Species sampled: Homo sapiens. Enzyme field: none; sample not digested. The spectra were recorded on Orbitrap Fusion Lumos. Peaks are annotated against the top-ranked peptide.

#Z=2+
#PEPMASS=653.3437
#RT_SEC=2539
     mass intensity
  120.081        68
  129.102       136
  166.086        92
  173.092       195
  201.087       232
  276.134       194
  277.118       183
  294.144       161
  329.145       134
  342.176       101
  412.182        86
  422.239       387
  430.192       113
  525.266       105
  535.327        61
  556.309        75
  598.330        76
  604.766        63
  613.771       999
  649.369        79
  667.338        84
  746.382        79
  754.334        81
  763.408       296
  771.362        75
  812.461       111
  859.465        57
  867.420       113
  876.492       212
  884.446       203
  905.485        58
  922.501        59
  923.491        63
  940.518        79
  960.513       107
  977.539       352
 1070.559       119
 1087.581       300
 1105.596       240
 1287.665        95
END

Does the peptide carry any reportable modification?
None to report.

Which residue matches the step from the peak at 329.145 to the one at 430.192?
Measured gap 101.047 versus residue mass 101.048: a match to threonine (T).

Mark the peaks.
166.086 is y1; 294.144 is y2; 422.239 is y3; 535.327 is y4; 649.369 is y5; 763.408 is y6; 876.492 is y7; 977.539 is y8; 1105.596 is y9; 201.087 is b2; 329.145 is b3; 430.192 is b4; 771.362 is b7; 884.446 is b8; 276.134 is y2-H2O; 277.118 is y2-NH3; 746.382 is y6-NH3; 859.465 is y7-NH3; 960.513 is y8-NH3; 1087.581 is y9-H2O; 412.182 is b4-H2O; 525.266 is b5-H2O; 754.334 is b7-NH3; 867.420 is b8-NH3; 173.092 is a2; 342.176 is internal LNN; 120.081 is imm(F)

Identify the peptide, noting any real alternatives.
AEQTLNNIKQF, probability 99%

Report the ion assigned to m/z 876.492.
The m/z 876.492 peak is y7, meaning the last 7 residues (LNNIKQF), charge 1+.

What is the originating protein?
ATP-dependent RNA helicase DDX1 (DDX1, Q92499), residues 299 to 309.

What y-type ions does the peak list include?
y1, y2, y3, y4, y5, y6, y7, y8 and y9.